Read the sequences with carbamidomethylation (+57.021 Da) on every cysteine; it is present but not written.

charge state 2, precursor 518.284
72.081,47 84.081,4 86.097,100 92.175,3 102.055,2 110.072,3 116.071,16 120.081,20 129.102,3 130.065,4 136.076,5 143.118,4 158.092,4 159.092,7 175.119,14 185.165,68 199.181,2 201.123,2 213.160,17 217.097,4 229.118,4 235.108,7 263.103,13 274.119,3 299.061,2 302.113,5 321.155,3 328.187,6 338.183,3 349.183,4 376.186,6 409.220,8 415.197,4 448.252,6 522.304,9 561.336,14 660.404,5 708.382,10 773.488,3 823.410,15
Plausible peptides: {"VIDWLAYR": "almost certain"}
Mods: none; Monoisotopic mass: 1034.5549 Da; Share of listed intensity explained: 75%; Protein: L-2,4-diaminobutyrate decarboxylase (VSAL_I0134, B6EP92); Position in protein: 147-154; Measured neutral mass: 1034.553 Da; Residues whose order the peaks leave open: V1-I2
Peak identities: 72.081 imm(V); 86.097 imm(L/I); 136.076 imm(Y); 158.092 y_1-NH3; 159.092 imm(W); 175.119 y_1; 185.165 a_2; 201.123 int ID-CO; 213.160 b_2; 229.118 int ID; 235.108 int AY; 274.119 int DW-CO; 302.113 int DW; 321.155 y_2-NH3; 328.187 b_3; 338.183 y_2; 409.220 y_3; 415.197 int IDW; 522.304 y_4; 708.382 y_5; 823.410 y_6

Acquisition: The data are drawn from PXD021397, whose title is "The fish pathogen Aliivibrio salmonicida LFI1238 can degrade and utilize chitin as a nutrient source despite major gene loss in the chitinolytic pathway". Taxonomy: Aliivibrio salmonicida LFI1238. Sample details: strain: LFI1238; medium: minimal medium with 1% beta-chitin as sole carbon source; time: mid-exponential phase. Protease: trypsin. The instrument was Q Exactive, and the fragmentation method was HCD.